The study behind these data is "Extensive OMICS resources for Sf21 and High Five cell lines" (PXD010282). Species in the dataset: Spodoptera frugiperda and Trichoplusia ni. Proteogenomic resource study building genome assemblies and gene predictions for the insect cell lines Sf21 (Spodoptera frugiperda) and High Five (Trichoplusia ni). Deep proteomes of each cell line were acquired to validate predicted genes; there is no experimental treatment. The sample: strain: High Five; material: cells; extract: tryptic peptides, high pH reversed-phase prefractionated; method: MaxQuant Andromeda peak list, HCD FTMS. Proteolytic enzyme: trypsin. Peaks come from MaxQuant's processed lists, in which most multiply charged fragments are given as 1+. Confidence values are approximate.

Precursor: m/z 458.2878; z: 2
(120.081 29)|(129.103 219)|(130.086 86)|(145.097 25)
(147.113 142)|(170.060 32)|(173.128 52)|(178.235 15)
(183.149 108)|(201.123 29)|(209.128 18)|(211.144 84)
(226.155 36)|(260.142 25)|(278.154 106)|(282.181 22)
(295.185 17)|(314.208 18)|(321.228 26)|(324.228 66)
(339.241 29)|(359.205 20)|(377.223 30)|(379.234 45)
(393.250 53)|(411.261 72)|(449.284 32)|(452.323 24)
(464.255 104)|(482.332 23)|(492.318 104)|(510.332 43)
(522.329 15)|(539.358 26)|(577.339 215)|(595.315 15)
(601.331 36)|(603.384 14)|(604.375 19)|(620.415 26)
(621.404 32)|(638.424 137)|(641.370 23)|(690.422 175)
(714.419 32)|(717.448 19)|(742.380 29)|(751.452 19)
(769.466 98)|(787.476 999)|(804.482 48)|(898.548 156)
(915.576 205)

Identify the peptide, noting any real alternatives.
KPILSVMK
Conf.: 99%
Runners-up: -

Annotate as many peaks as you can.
{"129.10": "y1-18", "130.09": "y1-17", "147.11": "y1", "173.13": "internal-LS-28", "183.15": "internal-PI-28", "201.12": "internal-LS", "209.13": "b2-17", "211.14": "internal-PI", "226.16": "b2", "260.14": "y2-18", "278.15": "y2", "314.21": "internal-ILS", "321.23": "b3-18", "324.23": "internal-PIL", "339.24": "b3", "377.22": "y3", "411.26": "internal-PILS", "449.28": "parent-18(2+)", "452.32": "b4", "464.26": "y4", "510.33": "internal-PILSV", "522.33": "b5-17", "539.36": "b5", "577.34": "y5", "620.42": "b6-18", "621.40": "b6-17", "638.42": "b6", "641.37": "internal-PILSVM", "690.42": "y6", "751.45": "b7-18", "769.47": "b7", "787.48": "y7", "915.58": "parent"}

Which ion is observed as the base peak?
For m/z 787.476, the assignment is y7: the last 7 residues (PILSVMK), charge 1+.

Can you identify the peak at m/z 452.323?
m/z 452.323 represents b4, namely the first 4 residues (KPIL), charge 1+.

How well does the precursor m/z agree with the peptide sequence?
Expected m/z 458.2884; deviation -1.4 ppm.

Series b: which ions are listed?
b2, b3, b4, b5, b6 and b7.